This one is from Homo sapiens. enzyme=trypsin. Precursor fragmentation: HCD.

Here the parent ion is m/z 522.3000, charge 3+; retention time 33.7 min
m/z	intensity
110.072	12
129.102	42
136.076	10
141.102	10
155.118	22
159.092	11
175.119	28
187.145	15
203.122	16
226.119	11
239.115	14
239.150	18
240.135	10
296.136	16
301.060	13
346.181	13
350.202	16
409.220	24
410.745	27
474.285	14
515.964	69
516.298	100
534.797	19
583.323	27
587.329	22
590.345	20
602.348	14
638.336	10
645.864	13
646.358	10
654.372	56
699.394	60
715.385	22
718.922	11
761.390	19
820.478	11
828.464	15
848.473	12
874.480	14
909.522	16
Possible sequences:
* QKQNRPIPQWIR with an M+1 precursor [strong]
PTMs: none; Explained intensity: 54%; Backbone bonds with an ion: 7 of 11; Precursor neutral mass: 1563.878 Da (M+1 peak)
Ions assigned:
159.092 W immonium
175.119 y1
226.119 int. PQ
239.150 b2-H2O
240.135 b2-NH3
350.202 y5^2
474.285 y3
515.964 precursor-H2O^3
516.298 precursor-NH3^3
590.345 y9^2
602.348 y4
638.336 b5-NH3
645.864 y10-NH3^2
654.372 y10^2
699.394 y5
848.473 b7-NH3
909.522 y7